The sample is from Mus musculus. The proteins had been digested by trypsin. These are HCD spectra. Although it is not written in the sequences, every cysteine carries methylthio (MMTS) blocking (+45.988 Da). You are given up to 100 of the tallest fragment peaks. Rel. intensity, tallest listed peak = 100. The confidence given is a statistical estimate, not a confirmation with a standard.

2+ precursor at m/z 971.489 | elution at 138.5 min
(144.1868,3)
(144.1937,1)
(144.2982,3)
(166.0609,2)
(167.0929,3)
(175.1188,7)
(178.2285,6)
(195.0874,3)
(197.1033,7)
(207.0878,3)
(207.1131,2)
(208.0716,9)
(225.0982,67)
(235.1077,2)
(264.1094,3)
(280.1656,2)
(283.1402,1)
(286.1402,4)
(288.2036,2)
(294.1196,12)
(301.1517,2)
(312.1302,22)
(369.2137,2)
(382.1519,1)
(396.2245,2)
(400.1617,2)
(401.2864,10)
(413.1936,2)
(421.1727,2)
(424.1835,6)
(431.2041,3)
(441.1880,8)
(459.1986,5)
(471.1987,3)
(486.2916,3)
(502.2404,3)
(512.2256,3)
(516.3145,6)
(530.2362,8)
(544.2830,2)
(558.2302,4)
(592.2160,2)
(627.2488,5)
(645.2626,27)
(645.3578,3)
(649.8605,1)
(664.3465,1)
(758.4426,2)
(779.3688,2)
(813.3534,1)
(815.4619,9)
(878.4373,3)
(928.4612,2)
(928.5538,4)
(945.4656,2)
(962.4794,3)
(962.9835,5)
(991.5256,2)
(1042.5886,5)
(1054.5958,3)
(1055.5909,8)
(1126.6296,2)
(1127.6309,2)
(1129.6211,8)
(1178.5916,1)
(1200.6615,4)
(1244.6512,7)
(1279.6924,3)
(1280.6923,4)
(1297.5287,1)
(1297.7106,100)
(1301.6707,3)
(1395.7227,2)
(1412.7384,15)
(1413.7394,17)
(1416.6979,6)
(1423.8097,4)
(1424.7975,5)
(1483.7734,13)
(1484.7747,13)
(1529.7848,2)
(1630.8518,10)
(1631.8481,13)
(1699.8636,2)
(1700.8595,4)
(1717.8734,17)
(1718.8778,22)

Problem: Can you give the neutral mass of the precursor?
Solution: That works out to 1940.963 Da: (m/z − 1.00728) × 2.

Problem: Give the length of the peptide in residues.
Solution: 18 residues long.

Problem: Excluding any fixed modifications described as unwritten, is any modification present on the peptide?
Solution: No.

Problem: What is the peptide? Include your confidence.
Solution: SHSFADPASNLGLEDIIR
Conf.: 99%

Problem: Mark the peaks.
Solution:
mz,ion
175.1188,y1
288.2036,y2
401.2864,y3
516.3145,y4
645.3578,y5
758.4426,y6
815.4619,y7
928.5538,y8
1042.5886,y9
1129.6211,y10
1200.6615,y11
1297.7106,y12
1412.7384,y13
1483.7734,y14
1630.8518,y15
1717.8734,y16
225.0982,b2
312.1302,b3
459.1986,b4
530.2362,b5
645.2626,b6
813.3534,b8
1279.6924,y12-H2O
1280.6923,y12-NH3
1395.7227,y13-NH3
1699.8636,y16-H2O
1700.8595,y16-NH3
207.0878,b2-H2O
294.1196,b3-H2O
441.1880,b4-H2O
512.2256,b5-H2O
627.2488,b6-H2O
197.1033,a2
431.2041,a4
502.2404,a5
962.4794,precursor-H2O(2+)
207.1131,int(SF-CO)
235.1077,int(SF)
421.1727,int(SFAD)
962.9835,precursor-H2O(2+) 13C
1413.7394,y13 13C
1484.7747,y14 13C
1631.8481,y15 13C
1718.8778,y16 13C

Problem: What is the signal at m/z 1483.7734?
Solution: The identity of the m/z 1483.7734 peak is y14: the last 14 residues (ADPASNLGLEDIIR), charge 1+.

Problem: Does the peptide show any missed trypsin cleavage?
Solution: There are none.

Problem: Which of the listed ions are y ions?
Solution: y1, y2, y3, y4, y5, y6, y7, y8, y9, y10, y11, y12, y13, y14, y15 and y16.

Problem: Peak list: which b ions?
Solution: b2, b3, b4, b5, b6 and b8.